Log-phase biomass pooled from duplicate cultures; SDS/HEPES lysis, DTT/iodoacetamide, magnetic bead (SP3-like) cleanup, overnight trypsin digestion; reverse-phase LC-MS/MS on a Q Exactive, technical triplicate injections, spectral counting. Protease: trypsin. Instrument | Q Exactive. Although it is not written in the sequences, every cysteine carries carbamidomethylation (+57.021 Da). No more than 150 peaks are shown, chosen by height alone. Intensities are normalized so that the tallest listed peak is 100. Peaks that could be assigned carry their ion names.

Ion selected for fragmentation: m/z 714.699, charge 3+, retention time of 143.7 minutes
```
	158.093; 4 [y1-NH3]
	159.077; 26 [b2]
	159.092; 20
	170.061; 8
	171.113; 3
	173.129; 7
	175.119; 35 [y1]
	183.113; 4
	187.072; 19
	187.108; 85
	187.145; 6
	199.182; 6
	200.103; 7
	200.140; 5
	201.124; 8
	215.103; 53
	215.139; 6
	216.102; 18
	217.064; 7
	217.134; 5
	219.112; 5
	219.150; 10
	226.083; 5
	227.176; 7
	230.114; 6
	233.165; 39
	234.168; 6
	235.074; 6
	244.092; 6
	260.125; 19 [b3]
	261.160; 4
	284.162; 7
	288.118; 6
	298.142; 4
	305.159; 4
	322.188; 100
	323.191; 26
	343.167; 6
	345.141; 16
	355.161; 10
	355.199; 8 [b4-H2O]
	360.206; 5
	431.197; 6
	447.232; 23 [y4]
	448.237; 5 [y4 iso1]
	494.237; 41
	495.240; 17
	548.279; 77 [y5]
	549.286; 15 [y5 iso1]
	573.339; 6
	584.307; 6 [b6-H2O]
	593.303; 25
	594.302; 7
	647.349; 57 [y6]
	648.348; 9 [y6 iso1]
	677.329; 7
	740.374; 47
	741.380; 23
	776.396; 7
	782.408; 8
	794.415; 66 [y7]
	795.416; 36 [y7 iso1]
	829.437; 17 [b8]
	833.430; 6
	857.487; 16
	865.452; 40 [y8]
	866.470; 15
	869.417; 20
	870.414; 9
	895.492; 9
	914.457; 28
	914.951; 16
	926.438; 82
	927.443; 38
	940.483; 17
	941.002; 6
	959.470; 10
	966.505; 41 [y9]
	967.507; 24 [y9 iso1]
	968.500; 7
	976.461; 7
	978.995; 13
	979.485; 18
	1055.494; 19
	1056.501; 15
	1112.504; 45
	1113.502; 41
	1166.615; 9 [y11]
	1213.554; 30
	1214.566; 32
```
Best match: TGTLTQNIM(ox)SLTAFVTSNAR
Estimated confidence: 99%
Other candidates: none found
Backbone bonds with an ion: 11 of 19
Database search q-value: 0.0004
Neutral mass: 2141.075 Da
Order taken from the database: T1-G2, L4-I8, S10-L11, S17-A19
Probable co-eluting peptide: DVTGEGEFVGDFR, 2+, precursor 714.32. Ions: b2 215.103, y2 322.188, y4 494.237, y5 593.303, y6 740.374, y7 869.417, y8 926.438, y10 1112.504, y11 1213.554